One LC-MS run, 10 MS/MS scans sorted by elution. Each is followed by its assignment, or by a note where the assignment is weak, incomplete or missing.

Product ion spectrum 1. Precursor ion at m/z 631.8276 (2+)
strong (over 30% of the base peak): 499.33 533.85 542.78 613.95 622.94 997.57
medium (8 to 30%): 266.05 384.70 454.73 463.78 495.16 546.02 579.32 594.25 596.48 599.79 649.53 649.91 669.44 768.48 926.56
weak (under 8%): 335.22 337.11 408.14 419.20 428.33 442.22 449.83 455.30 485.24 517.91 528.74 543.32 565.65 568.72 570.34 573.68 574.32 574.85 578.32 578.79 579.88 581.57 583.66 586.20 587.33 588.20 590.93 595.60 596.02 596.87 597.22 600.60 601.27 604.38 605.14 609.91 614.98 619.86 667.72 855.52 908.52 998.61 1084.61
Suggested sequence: [+304.2071]-HQVVSAASC[+57.0215] (99%)
Precursor error: -0.2 ppm
Share of listed intensity explained: 47%
Backbone bonds with an ion: 8 of 8
Protein's organism: Streptomyces formicae
Explained peaks: 266.05: y2+ | 337.11: y3+ | 384.70: b4++ | 408.14: y4+ | 442.22: b1+ | 463.78: b6++ | 495.16: y5+ | 499.33: b7++ | 542.78: b8++ | 570.34: b2+ | 594.25: y6+ | 622.94: prec-H2O++ | 669.44: b3+ | 768.48: b4+ | 855.52: b5+ | 908.52: b6-H2O+ | 926.56: b6+ | 997.57: b7+ | 998.61: b7+ iso1 | 1084.61: b8+

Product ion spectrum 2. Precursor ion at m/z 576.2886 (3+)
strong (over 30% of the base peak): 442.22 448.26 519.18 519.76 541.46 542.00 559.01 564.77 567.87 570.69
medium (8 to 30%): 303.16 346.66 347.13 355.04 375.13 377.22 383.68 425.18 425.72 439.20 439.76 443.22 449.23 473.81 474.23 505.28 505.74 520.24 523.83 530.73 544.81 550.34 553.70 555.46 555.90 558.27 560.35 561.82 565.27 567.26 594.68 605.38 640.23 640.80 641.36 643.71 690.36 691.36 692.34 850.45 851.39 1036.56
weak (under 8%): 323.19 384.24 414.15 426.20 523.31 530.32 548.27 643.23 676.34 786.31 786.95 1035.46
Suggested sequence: [+304.2071]-HYSGQC[+57.0215]LEATTR (99%)
Precursor error: +0.6 ppm
Share of listed intensity explained: 33%
Backbone bonds with an ion: 7 of 11
Protein's organism: Streptomyces formicae
Explained peaks: 303.16: b2++ | 346.66: b3++ | 377.22: y3+ | 414.15: a1+ | 425.72: y7++ | 439.20: b5++ | 442.22: b1+ | 443.22: b1+ iso1 | 448.26: y4+ | 449.23: y4+ iso1 | 519.18: b6++ | 561.82: y10++ | 570.69: prec-H2O+++ | 605.38: b2+ | 640.80: b8++ | 643.71: y11++ | 690.36: y6+ | 850.45: y7+ | 1035.46: y9+

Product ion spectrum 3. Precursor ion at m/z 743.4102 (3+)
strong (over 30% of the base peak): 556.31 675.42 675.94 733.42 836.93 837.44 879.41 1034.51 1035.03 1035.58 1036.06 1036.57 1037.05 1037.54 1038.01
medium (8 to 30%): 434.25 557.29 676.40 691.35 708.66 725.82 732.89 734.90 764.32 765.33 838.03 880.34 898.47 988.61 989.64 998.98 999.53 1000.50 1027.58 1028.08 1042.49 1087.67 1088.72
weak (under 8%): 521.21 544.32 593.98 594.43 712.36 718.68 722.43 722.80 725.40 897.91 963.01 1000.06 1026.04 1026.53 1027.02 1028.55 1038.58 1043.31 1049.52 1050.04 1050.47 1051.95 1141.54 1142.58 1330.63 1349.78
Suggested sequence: [+304.2071]-ESGADDYVVK[+304.2071]PVQGR (99%)
Precursor error: -0.3 ppm
Share of listed intensity explained: 34%
Backbone bonds with an ion: 10 of 14
Explained peaks: 434.25: b1+ | 521.21: b2+ | 544.32: y7++ | 556.31: y5+ | 557.29: y5+ iso1 | 593.98: y8++ | 675.42: y9++ | 733.42: y10++ | 764.32: b5+ | 765.33: b5+ iso1 | 837.44: b10++ | 879.41: b6+ | 880.34: b6+ iso1 | 898.47: y14++ | 988.61: y6+ | 989.64: y6+ iso1 | 999.53: b13++ | 1027.58: b14++ | 1042.49: b7+ | 1043.31: b7+ iso1 | 1087.67: y7+ | 1088.72: y7+ iso1 | 1141.54: b8+ | 1349.78: y9+

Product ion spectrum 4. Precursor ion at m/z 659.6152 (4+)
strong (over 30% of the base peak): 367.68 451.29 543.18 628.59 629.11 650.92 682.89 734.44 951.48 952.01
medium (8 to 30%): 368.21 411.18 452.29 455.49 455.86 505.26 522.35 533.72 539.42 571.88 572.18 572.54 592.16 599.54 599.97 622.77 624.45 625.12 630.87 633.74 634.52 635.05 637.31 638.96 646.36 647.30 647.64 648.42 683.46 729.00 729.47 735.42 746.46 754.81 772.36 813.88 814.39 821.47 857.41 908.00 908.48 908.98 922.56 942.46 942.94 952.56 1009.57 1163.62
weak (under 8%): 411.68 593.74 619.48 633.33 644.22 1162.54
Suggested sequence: [+304.2071]-DQVVGEK[+304.2071]N[+0.9840]FSTSPDAK[+304.2071] (90%)
Precursor error: -0.2 ppm
Share of listed intensity explained: 37%
Backbone bonds with an ion: 9 of 15
Protein's organism: Streptomyces formicae
Explained peaks: 367.68: y4++ | 411.68: y5++ | 451.29: y1+ | 452.29: y1+ iso1 | 505.26: y7++ or y2-NH3+ | 522.35: y2+ | 637.31: y3+ | 682.89: b7++ | 734.44: y4+ | 735.42: y4+ iso1 | 746.46: b4+ | 813.88: b9++ | 821.47: y5+ | 857.41: b10++ | 908.00: b11++ or y11-H2O++ | 922.56: y6+ | 942.46: b12-H2O++ | 951.48: b12++ | 1009.57: y7+

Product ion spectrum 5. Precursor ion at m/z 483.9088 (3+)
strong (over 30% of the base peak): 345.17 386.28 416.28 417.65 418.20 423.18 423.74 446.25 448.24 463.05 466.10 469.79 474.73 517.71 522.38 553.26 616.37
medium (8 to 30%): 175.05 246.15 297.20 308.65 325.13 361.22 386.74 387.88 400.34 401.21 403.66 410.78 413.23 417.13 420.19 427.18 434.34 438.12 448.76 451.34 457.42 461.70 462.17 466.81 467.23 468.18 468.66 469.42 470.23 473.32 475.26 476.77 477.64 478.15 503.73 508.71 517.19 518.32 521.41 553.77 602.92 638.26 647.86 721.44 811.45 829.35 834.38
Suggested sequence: GHYSEFLEAAVAR (99%)
Precursor error: -0.2 ppm
Share of listed intensity explained: 29%
Backbone bonds with an ion: 6 of 12
Protein's organism: Streptomyces formicae
Explained peaks: 175.05: y1+ | 246.15: y2+ | 308.65: y6++ | 345.17: y3+ | 361.22: b6++ | 416.28: y4+ | 417.13: y4+ iso1 | 417.65: b7++ | 427.18: b4-H2O+ | 478.15: prec-H2O+++ | 517.71: b9++ | 553.26: b10++ | 602.92: b11++ | 616.37: y6+ | 638.26: b12++ | 721.44: b6+ | 834.38: b7+

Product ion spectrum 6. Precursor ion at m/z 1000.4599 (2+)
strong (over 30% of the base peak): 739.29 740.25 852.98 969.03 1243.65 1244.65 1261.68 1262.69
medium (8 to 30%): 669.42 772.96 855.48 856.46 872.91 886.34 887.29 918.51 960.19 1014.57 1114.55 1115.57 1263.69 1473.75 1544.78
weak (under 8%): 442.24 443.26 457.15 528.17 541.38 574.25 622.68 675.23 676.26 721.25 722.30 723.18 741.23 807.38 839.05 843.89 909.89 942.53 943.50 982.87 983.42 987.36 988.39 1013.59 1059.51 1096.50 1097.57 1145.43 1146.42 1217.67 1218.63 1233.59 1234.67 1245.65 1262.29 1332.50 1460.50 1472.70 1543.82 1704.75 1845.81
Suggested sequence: [+304.2071]-HVQWSATFPNAC[+57.0215]MM[+15.9949] (80%) / [+304.2071]-HVQWSATFPNAC[+57.0215]M[+15.9949]M (20%)
The fragments leave the site open.
Protein's organism: Streptomyces formicae
Explained peaks, taking the likeliest candidate: 442.24: b1+ | 457.15: y3+ | 528.17: y4+ | 541.38: b2+ | 669.42: b3+ | 721.25: y6-H2O+ | 722.30: y6-NH3+ | 739.29: y6+ | 740.25: y6+ iso1 | 855.48: b4+ | 886.34: y7+ | 887.29: y7+ iso1 | 942.53: b5+ | 987.36: y8+ | 1013.59: b6+ | 1097.57: b7-NH3+ | 1114.55: b7+ | 1145.43: y10+ | 1233.59: a8+ | 1243.65: b8-H2O+ | 1244.65: b8-NH3+ | 1245.65: b8-NH3+ iso1 | 1261.68: b8+ | 1472.70: b10+ | 1543.82: b11+

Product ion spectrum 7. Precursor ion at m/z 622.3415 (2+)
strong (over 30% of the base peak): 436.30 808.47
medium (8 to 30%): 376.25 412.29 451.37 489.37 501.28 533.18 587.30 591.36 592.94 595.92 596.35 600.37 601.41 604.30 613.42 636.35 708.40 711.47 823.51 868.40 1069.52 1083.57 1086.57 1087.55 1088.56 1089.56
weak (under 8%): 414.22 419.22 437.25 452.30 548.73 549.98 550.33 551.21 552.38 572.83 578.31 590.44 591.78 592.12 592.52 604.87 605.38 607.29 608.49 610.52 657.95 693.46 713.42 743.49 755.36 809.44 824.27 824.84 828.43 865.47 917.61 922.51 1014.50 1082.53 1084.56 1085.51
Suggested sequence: [+304.2071]-ALFGN[+0.9840]GGFR (99%)
Precursor error: +0.2 ppm
Share of listed intensity explained: 43%
Backbone bonds with an ion: 8 of 8
Protein's organism: Streptomyces formicae
Explained peaks: 376.25: b1+ | 419.22: y4-NH3+ | 436.30: y4+ | 437.25: y4+ iso1 | 489.37: b2+ | 551.21: y5+ | 608.49: a3+ | 613.42: prec-H2O++ | 636.35: b3+ | 693.46: b4+ | 755.36: y7+ | 808.47: b5+ | 809.44: b5+ iso1 | 865.47: b6+ | 868.40: y8+ | 922.51: b7+ | 1069.52: b8+

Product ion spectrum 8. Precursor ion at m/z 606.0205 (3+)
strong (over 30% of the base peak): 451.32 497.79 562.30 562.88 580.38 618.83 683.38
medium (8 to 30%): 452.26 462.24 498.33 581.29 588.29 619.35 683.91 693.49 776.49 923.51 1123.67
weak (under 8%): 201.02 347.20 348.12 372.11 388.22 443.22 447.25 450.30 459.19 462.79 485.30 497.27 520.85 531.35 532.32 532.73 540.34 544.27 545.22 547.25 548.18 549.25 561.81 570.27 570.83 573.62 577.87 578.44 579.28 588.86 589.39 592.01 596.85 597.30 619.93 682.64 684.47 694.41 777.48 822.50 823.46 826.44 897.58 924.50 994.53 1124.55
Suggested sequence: [+304.2071]-GFAPVFAELEK[+304.2071] (99%)
Precursor error: -1.7 ppm
Share of listed intensity explained: 70%
Backbone bonds with an ion: 6 of 10
Protein's organism: Streptomyces formicae
Explained peaks: 347.20: y3++ | 447.25: y5++ | 451.32: y1+ | 452.26: y1+ iso1 | 462.24: b6++ | 497.79: b7++ | 520.85: y6++ | 562.30: b8++ or b3-H2O+ | 570.27: y7++ | 580.38: y2+ or b3+ | 618.83: b9++ or y8++ | 683.38: b10++ | 693.49: y3+ | 694.41: y3+ iso1 | 776.49: b5+ | 777.48: b5+ iso1 | 822.50: y4+ | 823.46: y4+ iso1 | 923.51: b6+ | 924.50: b6+ iso1 | 994.53: b7+ | 1123.67: b8+ | 1124.55: b8+ iso1

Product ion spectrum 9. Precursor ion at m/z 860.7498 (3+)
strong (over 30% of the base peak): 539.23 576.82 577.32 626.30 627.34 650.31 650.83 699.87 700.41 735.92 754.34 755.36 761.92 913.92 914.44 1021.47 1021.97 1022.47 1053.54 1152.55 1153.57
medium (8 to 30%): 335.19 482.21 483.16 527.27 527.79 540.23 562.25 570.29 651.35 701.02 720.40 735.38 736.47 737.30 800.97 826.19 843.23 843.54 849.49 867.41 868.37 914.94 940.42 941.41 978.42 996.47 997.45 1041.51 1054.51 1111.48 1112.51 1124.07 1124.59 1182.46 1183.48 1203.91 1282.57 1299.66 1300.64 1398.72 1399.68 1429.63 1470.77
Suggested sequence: [+304.2071]-YANDN[+0.9840]GIVFVADEIQSGFC[+57.0215]R (85%) / [+304.2071]-YAN[+0.9840]DNGIVFVADEIQSGFC[+57.0215]R (10%)
The fragments leave the site open.
Precursor error: -0.4 ppm
Share of listed intensity explained: 56%
Backbone bonds with an ion: 14 of 19
Protein's organism: Streptomyces formicae
Explained peaks, taking the likeliest candidate: 335.19: y2+ | 482.21: y3+ | 527.27: b7++ | 539.23: y4+ | 540.23: y4+ iso1 | 626.30: y5+ | 627.34: y5+ iso1 | 699.87: b10++ | 735.38: b11++ | 737.30: y6-NH3+ | 754.34: y6+ | 755.36: y6+ iso1 | 849.49: y15++ or y7-H2O+ | 867.41: y7+ | 914.44: b14++ | 940.42: b6+ | 941.41: b6+ iso1 | 978.42: y8-H2O+ or b15++ | 996.47: y8+ | 997.45: y8+ iso1 | 1021.47: y18++ or b16++ | 1053.54: b7+ | 1054.51: b7+ iso1 | 1111.48: y9+ | 1124.59: a8+ | 1152.55: b8+ | 1153.57: b8+ iso1 | 1182.46: y10+ | 1183.48: y10+ iso1 | 1203.91: b19++ | 1282.57: b9-NH3+ | 1299.66: b9+ | 1398.72: b10+

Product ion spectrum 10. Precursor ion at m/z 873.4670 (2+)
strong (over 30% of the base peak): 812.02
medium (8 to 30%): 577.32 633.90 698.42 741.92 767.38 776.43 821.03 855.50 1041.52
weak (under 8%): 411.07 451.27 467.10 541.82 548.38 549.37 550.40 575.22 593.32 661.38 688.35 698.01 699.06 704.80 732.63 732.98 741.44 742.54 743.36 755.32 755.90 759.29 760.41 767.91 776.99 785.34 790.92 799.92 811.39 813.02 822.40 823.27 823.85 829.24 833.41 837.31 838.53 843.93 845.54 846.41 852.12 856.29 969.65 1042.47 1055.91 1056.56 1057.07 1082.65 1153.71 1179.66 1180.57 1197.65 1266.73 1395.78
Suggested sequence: [+304.2071]-EFLQFLALESSAS (90%)
Precursor error: -0.8 ppm
Share of listed intensity explained: 7%
Backbone bonds with an ion: 5 of 12
Protein's organism: Streptomyces formicae
Explained peaks: 822.40: b4+ | 823.27: b4+ iso1 | 1082.65: b6+ | 1153.71: b7+ | 1266.73: b8+ | 1395.78: b9+

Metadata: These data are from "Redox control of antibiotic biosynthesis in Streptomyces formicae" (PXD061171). Species: Streptomyces formicae. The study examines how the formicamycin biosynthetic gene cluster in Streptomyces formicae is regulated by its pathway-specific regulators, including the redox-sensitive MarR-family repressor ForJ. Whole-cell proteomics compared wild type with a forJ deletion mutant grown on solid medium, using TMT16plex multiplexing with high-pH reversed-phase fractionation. The sample: material: whole-cell biomass; medium: SFM agar; time: 5 days growth. The protease here was trypsin. Instrument used: Orbitrap Eclipse. Fragmentation used: CID. Expect fragment mass errors of up to 0.5 m/z.